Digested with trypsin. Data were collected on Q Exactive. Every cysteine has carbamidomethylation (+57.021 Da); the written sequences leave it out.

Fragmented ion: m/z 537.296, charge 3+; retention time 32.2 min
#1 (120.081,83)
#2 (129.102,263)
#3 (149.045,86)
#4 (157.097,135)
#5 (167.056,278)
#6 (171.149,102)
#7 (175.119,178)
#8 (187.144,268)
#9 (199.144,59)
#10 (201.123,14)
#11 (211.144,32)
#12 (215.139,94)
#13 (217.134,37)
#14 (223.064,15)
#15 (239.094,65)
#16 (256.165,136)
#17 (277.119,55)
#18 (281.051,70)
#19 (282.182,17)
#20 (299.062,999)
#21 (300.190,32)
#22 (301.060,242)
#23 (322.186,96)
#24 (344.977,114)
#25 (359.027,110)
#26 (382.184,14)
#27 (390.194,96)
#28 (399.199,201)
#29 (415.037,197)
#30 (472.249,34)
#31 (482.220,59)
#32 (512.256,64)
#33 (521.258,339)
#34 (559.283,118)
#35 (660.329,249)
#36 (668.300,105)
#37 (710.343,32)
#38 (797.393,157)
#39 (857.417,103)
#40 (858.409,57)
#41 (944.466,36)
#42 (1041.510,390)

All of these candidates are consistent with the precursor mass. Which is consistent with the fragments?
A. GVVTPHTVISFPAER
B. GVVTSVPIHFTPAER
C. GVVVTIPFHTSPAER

Answer: C
Looking at matched b and y ions, we get 4 for A, 5 for B and 11 for C.

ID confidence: confident, 99%
Peak annotations:
F immonium 120.081
a2 129.102
b2 157.097
internal VV-28 171.149
y1 175.119
internal TI-28 187.144
internal VV 199.144
internal VT 201.123
internal IP 211.144
internal TI 215.139
b3 256.165
internal VVT-18 282.182
internal VVT 300.190
internal PFH 382.184
y7-18^2+ 390.194
y7^2+ 399.199
y4 472.249
y9-18^2+ 512.256
y9^2+ 521.258
y5 559.283
y6 660.329
y7 797.393
y8 944.466
y9 1041.510